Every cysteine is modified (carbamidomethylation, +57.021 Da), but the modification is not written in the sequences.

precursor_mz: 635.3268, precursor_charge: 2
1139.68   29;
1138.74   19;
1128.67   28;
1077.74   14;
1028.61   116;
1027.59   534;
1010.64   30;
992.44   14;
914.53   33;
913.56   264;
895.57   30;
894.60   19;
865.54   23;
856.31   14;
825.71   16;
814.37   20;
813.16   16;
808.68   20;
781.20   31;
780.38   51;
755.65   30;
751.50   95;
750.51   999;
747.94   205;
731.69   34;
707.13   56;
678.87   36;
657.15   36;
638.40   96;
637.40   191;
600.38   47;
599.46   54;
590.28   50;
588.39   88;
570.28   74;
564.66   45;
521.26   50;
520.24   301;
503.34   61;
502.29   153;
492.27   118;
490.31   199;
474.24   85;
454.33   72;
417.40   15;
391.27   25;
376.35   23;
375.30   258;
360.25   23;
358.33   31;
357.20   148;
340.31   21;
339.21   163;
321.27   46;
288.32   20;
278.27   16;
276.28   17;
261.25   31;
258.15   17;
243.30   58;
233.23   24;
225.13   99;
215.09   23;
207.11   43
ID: [+42.0106]-VTNYIFDSLR, probability 0.85
Chemical formula: C58H88N14O18
Error: -0.8 ppm
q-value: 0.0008
Protein: TBC1 domain family member 15 (TBC1D15, Q8TC07)
Protein positions: 253-262
Taxon: Homo sapiens
Precursor neutral mass: 1268.639 Da
Stretches of unproven order: L9-R10
Fragment assignments:
288.32 → y2
375.30 → y3
490.31 → y4
637.40 → y5
750.51 → y6
913.56 → y7
1027.59 → y8
1128.67 → y9
243.30 → b2
357.20 → b3
520.24 → b4
780.38 → b6
1010.64 → y8-17
225.13 → b2-18
339.21 → b3-18
502.29 → b4-18
492.27 → a4
376.35 → y3 iso1
521.26 → b4 iso1
638.40 → y5 iso1
751.50 → y6 iso1
781.20 → b6 iso1
914.53 → y7 iso1
1028.61 → y8 iso1

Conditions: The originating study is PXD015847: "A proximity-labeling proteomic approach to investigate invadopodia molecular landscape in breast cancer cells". The specimen is from Homo sapiens. Experimental condition: strain: MDA-MB-231; material: cells; extract: avidin pulldown of biotinylated proteins. Digestion was done with trypsin. Source instrument: LTQ Orbitrap Velos. The fragment scans are low resolution (about ±0.5 m/z).